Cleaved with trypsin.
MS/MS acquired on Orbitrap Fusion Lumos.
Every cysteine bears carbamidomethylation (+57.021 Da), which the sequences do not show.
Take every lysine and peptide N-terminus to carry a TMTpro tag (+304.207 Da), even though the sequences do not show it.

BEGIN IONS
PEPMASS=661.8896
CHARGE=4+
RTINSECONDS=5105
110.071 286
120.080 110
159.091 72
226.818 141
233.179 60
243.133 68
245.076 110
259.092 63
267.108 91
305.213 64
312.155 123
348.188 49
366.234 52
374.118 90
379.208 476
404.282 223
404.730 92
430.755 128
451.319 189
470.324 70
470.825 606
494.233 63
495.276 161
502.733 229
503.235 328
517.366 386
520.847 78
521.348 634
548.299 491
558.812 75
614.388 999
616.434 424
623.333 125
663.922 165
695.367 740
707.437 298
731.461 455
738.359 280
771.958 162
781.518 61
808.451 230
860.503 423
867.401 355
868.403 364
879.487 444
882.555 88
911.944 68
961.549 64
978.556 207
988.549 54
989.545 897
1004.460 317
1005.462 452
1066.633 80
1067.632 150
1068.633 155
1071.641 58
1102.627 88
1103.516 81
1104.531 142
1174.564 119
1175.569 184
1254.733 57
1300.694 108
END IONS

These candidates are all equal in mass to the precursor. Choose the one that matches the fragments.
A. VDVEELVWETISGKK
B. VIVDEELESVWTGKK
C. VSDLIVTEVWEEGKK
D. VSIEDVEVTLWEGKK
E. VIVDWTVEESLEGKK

B = VIVDEELESVWTGKK.

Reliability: 0.99
Peak identities:
451.319 y(1)
470.825 y(3)++
521.348 y(4)++
614.388 y(5)++
663.922 y(6)++
707.437 y(7)++
771.958 y(8)++
404.282 b(1)
517.366 b(2)
616.434 b(3)
731.461 b(4)
860.503 b(5)
989.545 b(6)
1102.627 b(7)
1300.694 b(9)-H2O
961.549 a(6)
243.133 internal EL
245.076 internal DE
259.092 internal EE
374.118 internal DEE
159.091 imm. W
305.213 cleaved tag